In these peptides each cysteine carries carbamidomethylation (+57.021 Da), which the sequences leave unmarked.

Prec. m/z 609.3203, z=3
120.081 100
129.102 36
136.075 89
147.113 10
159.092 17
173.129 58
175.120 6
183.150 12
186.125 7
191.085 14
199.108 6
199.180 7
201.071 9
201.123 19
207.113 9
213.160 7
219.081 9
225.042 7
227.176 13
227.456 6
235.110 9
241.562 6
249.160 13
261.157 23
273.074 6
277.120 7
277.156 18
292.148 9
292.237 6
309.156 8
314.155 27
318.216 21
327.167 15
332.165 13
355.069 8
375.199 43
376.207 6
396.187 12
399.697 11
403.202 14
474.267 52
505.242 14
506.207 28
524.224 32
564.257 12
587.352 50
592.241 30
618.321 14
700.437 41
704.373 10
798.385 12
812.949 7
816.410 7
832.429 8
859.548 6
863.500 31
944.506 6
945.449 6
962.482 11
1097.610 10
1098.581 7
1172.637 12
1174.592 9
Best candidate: MSLAPTQSFYLIVNNK
Confidence: 99%
Mods: none
Order not fixed by the main ion series: M1-S2, P5-Q7, S8-F9
Matched peaks: 147.113 = y1, 261.157 = y2, 375.199 = y3, 474.267 = y4, 587.352 = y5, 700.437 = y6, 863.500 = y7, 1097.610 = y9, 219.081 = b2, 332.165 = b3, 403.202 = b4, 129.102 = y1-H2O, 201.071 = b2-H2O, 314.155 = b3-H2O, 798.385 = b8-H2O, 945.449 = b9-H2O, 191.085 = a2, 173.129 = SL-CO internal, 199.108 = PT internal, 199.180 = LI-CO internal, 201.123 = SL internal, 207.113 = SF-CO internal, 213.160 = IV internal, 227.176 = LI internal, 235.110 = SF internal, 249.160 = YL-CO internal, 277.156 = YL internal, 309.156 = PTQ-H2O internal, 327.167 = PTQ internal, 120.081 = immonium F, 136.075 = immonium Y

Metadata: Digestion enzyme: trypsin. Note that the data were acquired on LTQ Orbitrap with HCD fragmentation.